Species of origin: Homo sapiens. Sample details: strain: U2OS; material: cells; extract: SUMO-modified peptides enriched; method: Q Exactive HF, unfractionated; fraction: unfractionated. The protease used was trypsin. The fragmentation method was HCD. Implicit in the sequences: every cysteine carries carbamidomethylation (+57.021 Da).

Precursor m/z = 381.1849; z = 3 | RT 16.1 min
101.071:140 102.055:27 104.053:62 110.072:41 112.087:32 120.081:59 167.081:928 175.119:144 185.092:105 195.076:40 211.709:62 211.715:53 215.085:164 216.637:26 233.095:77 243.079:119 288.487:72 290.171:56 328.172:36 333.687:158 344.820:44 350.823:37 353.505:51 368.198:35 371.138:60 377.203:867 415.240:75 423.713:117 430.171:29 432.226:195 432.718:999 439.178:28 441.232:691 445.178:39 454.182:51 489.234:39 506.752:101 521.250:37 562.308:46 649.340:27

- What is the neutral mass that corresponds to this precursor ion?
  1140.533 Da, found by subtracting 1.00728 from the m/z and multiplying the difference by 3.

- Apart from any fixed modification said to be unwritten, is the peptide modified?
  No, none to report.

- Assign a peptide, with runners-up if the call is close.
  #1 EMQSSFTRR	99%

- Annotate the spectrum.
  {"Imm-Q": 101.07, "a1": 102.06, "Imm-M": 104.05, "Imm-R-NH3": 112.09, "Imm-F": 120.08, "y1": 175.12, "y3 2+": 216.64, "a2": 233.10, "b2-H2O": 243.08, "y4 2+": 290.17, "y5 2+": 333.69, "y6-H2O 2+": 368.20, "b3-H2O": 371.14, "y6 2+": 377.20, "y3-NH3": 415.24, "y7-H2O 2+": 432.23, "y7-NH3 2+": 432.72, "y7 2+": 441.23, "y8 2+": 506.75, "y4-NH3": 562.31, "y5-NH3": 649.34}

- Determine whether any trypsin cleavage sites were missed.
  1 missed: after R8.

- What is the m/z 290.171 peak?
  Ion y4 2+ is the peak at m/z 290.171: the last 4 residues (FTRR), charge 2+.

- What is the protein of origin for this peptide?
  BRCA1-A complex subunit RAP80 (UIMC1, Q96RL1), residues 664 to 672.

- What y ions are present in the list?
  y1, y3, y4, y5, y6, y7 and y8.